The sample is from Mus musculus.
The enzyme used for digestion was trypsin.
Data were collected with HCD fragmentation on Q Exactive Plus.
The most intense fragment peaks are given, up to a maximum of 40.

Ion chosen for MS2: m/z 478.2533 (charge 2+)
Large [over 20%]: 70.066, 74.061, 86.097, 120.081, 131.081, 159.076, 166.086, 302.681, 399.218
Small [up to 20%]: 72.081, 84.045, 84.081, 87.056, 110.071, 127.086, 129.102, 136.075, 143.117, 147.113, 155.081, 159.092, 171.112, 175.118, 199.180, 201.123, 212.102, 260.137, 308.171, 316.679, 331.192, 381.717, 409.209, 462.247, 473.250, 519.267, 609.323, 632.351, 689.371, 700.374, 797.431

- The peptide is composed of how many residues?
  It has 9 residues.

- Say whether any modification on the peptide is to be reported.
  Modifications to report: none.

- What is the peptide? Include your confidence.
  1. TGPNLHGLF: 0.95

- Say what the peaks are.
  86.097 imm L/I; 120.081 imm F; 70.066 imm P; 74.061 a1; 166.086 y1; 131.081 a2; 159.076 b2; 399.218 y7 2+; 110.071 imm H; 519.267 internal-PNLHG; 473.250 y4; 155.081 internal-GP; 143.117 internal-GL-CO; 308.171 internal-LHG; 127.086 internal-GP-CO; 171.112 internal-GL; 632.351 internal-PNLHGL; 700.374 y6; 212.102 internal-PN; 462.247 internal-PNLH; 87.056 imm N; 797.431 y7

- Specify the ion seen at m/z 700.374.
  Assignment for m/z 700.374: y6, i.e. the last 6 residues (NLHGLF), charge 1+.